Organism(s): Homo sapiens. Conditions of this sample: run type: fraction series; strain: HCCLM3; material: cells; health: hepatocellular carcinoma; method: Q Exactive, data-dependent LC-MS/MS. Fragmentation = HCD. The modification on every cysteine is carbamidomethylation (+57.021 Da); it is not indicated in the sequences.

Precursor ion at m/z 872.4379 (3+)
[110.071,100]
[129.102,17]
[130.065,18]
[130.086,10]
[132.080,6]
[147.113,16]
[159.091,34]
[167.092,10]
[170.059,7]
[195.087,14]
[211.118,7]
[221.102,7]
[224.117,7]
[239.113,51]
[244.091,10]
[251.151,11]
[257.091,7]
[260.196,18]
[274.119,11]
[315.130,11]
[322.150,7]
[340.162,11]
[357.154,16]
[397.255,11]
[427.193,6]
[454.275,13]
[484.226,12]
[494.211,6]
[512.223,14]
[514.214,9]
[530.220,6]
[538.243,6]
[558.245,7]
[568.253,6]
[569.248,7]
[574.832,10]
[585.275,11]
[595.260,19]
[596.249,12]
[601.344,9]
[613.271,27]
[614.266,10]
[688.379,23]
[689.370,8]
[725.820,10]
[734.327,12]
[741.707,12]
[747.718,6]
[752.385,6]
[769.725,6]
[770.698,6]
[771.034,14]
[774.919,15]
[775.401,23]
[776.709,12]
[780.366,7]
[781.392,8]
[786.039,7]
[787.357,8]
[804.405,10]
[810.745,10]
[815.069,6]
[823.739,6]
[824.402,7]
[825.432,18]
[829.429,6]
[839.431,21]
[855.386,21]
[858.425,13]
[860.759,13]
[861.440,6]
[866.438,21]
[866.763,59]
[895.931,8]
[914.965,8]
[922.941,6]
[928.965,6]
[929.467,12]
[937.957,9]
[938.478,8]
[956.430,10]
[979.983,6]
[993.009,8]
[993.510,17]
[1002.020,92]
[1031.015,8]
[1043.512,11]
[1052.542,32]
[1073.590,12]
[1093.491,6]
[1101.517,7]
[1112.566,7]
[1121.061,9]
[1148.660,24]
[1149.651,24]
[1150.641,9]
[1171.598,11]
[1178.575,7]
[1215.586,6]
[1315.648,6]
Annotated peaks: 147.113: y_1 +K, 260.196: y_2 +L, 397.255: y_3 +H, 454.275: y_4 +G, 601.344: y_5 +F, 688.379: y_6 +S, 825.432: y_7 +H, 1148.660: y_10 +PLL, 574.832: y_10^2, 774.919: y_13^2 +ERD, 839.431: y_14^2 +E, 1002.020: y_17^2 +PLD, 1052.542: y_18^2 +T, 1121.061: y_19^2 +H, 747.718: y_19^3, 1171.598: y_20^2 +T, 274.119: b_2 +WS, 512.223: b_4 +TH, 613.271: b_5 +T, 734.327: b_12^2, 895.931: b_15^2 +PLL, 1178.575: b_20^2, 129.102: y_1-H2O, 130.086: y_1-NH3, 993.009: y_17-H2O^2, 993.510: y_17-NH3^2, 1112.566: y_19-NH3^2, 357.154: b_3-H2O, 494.211: b_4-H2O, 595.260: b_5-H2O, 725.820: b_12-NH3^2, 1101.517: b_19-NH3^2, 484.226: a_4, 585.275: a_5, 866.438: prec-H2O^3, 866.763: prec-NH3^3, 167.092: int GH-CO, 195.087: int GH, 211.118: int TH-CO, 221.102: int TH-H2O, 239.113: int TH, 251.151: int LH, 322.150: int THT-H2O, 340.162: int THT, 427.193: int STHT, 530.220: int DEER, 110.071: immonium H, 159.091: immonium W
Best match: WSTHTPLDEERDPLLHSFGHLK
How sure: 0.99
Share of listed intensity explained: 65%
Bond coverage: 14 of 21
Protein: Golgi-specific brefeldin A-resistance guanine nucleotide exchange factor 1 (GBF1, Q92538)
Position in protein: 26-47
Taxon: Homo sapiens
Neutral mass: 2614.292 Da